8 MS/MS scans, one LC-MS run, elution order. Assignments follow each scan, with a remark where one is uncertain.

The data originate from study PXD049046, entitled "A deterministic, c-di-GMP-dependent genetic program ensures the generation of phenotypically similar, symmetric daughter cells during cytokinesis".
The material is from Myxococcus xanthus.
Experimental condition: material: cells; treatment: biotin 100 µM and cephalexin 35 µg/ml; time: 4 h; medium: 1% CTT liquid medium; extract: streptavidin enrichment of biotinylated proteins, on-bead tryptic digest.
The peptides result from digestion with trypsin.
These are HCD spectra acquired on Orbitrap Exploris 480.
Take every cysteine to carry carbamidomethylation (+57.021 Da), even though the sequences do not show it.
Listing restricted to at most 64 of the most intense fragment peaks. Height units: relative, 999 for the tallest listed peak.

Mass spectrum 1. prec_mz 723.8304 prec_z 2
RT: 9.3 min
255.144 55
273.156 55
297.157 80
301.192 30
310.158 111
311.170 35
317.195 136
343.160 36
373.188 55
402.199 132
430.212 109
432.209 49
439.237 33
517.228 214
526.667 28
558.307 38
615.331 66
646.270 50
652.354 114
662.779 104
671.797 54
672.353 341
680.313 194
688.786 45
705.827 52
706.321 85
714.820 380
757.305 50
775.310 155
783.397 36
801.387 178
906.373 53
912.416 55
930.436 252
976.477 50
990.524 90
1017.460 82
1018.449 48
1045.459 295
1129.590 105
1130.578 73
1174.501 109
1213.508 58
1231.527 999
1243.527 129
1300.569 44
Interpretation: SKGEDEEGGK(+226.08)GK, 0.85 / something unlisted, 0.15
Peak assignments: b3-H2O 255.144; b3 273.156; b4 402.199; b5 517.228; y3 558.307; y4 615.331; b6 646.270; y11-NH3(2+) 671.797; y5 672.353; y11(2+) 680.313; p-H2O(2+) 714.820; b7-H2O 757.305; b7 775.310; y6 801.387; y7-H2O 912.416; y7 930.436; y8 1045.459; y9 1174.501; y10-H2O 1213.508; y10 1231.527; b10 1243.527; b11 1300.569

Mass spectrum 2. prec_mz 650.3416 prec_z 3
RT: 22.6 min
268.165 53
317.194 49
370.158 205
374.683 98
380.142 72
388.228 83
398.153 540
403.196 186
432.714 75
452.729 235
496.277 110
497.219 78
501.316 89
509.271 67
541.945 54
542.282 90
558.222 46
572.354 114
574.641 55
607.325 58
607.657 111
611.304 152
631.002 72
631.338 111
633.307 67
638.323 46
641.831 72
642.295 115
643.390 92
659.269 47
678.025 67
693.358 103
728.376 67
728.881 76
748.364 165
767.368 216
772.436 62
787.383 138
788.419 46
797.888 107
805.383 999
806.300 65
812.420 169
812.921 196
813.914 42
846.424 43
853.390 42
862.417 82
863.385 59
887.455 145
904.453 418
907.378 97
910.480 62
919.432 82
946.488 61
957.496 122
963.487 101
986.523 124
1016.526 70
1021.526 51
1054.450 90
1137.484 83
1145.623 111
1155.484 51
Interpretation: THLTANEPVVDEAALAAAR, 0.99
Peak assignments: y3 317.194; y4 388.228; b8(2+) 432.714; y5 501.316; y6 572.354; b6 638.323; y7 643.390; b7 767.368; y8 772.436; b8-H2O 846.424; y9 887.455; b9 963.487; y10 986.523

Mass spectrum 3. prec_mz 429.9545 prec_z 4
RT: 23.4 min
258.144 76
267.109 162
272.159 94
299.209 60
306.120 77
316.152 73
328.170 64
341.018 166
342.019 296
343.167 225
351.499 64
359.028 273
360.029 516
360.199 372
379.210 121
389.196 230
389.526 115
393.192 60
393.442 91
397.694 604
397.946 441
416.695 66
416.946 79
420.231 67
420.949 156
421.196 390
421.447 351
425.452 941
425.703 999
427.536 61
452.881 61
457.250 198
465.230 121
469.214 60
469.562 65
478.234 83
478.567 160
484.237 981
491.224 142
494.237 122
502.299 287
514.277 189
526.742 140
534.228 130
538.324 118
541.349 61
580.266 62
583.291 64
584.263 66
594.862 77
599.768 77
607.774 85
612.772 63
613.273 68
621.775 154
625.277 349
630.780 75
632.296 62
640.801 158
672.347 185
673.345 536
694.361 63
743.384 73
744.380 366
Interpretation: not identified

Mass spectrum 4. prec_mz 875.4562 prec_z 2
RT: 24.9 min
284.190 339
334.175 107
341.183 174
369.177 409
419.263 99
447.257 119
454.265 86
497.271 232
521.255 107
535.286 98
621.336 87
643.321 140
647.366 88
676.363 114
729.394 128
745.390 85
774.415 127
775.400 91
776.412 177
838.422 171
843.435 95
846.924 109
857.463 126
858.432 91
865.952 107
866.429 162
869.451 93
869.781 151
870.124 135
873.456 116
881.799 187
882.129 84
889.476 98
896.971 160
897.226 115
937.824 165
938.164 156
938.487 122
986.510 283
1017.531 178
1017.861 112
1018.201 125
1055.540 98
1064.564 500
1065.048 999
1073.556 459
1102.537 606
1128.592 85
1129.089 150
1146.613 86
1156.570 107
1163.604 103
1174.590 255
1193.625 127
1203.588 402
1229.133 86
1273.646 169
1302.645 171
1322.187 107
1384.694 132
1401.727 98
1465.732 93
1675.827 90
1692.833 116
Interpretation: LVAYVTPEDVDTASLR isolated at M+1, 0.80 / something unlisted, 0.20
Peak assignments: b3 284.190; a4 419.263; b4 447.257; y12-NH3(2+) 643.321; b6 647.366; y8-H2O 858.432; p-H2O(2+) 865.952; p-NH3(2+) 866.429; b8 873.456; y10 1102.537; y11 1203.588; y12 1302.645; y13 1465.732

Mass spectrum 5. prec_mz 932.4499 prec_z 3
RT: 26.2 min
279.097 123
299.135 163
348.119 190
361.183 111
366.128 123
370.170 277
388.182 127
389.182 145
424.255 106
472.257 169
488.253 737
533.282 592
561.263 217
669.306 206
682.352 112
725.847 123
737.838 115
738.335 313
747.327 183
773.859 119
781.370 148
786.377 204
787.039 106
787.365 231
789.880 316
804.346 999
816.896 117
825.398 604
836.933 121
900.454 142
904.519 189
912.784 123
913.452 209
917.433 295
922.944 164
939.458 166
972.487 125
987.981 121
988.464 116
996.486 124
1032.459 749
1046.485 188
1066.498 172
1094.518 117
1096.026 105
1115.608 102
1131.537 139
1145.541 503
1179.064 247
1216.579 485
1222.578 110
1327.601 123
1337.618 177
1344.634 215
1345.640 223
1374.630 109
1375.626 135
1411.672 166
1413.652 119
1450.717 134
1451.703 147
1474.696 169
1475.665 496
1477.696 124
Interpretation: FRGATPPGSTYSDLQAIDIGADAEEGR isolated at M+1, 0.99
Peak assignments: int. YSD-H2O 348.119; y3 361.183; int. YSD 366.128; b5 533.282; y5 561.263; b13(2+) 669.306; b14(2+) 725.847; y7 747.327; b15-NH3(2+) 781.370; b15(2+) 789.880; y8 804.346; b16-NH3(2+) 816.896; b16(2+) 825.398; y9 917.433; b18(2+) 939.458; b10 972.487; y10 1032.459; y22(2+) 1131.537; y11 1145.541; y12 1216.579; b12 1222.578; y13-NH3 1327.601; b13 1337.618; y13 1344.634; y13 iso1 1345.640

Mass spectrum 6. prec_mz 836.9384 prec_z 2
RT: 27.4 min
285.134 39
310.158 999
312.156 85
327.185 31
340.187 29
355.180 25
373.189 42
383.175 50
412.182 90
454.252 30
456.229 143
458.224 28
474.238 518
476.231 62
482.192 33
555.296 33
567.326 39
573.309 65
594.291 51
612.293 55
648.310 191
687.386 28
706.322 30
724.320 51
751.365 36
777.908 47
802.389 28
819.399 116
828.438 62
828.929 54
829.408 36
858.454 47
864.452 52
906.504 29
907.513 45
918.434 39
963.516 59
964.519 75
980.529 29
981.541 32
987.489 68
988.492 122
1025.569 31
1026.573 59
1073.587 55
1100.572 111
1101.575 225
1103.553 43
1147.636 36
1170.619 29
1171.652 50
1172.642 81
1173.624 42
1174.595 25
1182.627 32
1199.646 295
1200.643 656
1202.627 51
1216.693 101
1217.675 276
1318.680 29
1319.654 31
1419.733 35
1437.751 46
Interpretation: HVPEGQPLELVK(+226.08)T, 0.90
Peak assignments: int. PLE 340.187; b7(2+) 373.189; int. PEGQ 412.182; y2-H2O 456.229; y2 474.238; y3-H2O 555.296; y3 573.309; b6 648.310; b8 858.454; b9 987.489; y7 1025.569; b10 1100.572; a11 1171.652; b11 1199.646

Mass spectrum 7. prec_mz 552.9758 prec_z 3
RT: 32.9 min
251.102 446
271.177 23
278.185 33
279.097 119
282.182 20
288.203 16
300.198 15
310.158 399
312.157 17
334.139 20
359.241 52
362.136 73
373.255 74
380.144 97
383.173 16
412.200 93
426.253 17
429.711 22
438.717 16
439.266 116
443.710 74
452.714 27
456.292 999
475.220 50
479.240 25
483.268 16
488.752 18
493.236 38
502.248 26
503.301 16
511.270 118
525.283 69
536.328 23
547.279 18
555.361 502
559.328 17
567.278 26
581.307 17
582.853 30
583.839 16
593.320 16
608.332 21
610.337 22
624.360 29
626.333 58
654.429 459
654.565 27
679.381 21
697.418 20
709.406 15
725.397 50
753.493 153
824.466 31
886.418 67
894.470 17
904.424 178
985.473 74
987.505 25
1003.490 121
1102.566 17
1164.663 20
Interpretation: DYTLGK(+226.08)VVVPALR, 0.90
Peak assignments: a2 251.102; y2-NH3 271.177; y5(2+) 278.185; b2 279.097; int. PAL 282.182; y2 288.203; y3 359.241; b3-H2O 362.136; b3 380.144; int. GK(+226.08) 412.200; y4-NH3 439.266; b6-H2O(2+) 443.710; b6(2+) 452.714; y4 456.292; b4-H2O 475.220; b7(2+) 502.248; int. GK(+226.08)V 511.270; int. LGK(+226.08) 525.283; y5 555.361; y9(2+) 582.853; int. GK(+226.08)VV 610.337; int. TLGK(+226.08) 626.333; y6 654.429; y7 753.493; b6-H2O 886.418; b6 904.424; b7-H2O 985.473; b7 1003.490; b8 1102.566

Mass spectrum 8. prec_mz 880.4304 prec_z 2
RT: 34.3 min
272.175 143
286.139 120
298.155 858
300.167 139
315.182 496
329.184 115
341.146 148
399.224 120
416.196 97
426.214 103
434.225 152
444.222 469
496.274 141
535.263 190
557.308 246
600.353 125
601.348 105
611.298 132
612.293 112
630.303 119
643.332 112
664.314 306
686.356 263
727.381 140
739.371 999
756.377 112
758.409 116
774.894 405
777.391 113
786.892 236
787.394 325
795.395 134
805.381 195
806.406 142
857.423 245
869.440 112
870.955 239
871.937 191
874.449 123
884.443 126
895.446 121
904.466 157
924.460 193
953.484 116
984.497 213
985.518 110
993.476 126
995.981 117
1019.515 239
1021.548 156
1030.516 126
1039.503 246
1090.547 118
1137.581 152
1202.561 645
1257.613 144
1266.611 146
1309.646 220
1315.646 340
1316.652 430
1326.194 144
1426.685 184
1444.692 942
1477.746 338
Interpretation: WKEIYDFIETATDK isolated at M+1, 0.99
Peak assignments: b2-NH3 298.155; b2 315.182; b3-H2O 426.214; y4 434.225; b3 444.222; y5 535.263; b4 557.308; y6 664.314; y7 777.391; y13(2+) 786.892; y13(2+) iso1 787.394; y8 924.460; y9 1039.503; y10 1202.561; y11 1315.646; y11 iso1 1316.652; y12-H2O 1426.685; y12 1444.692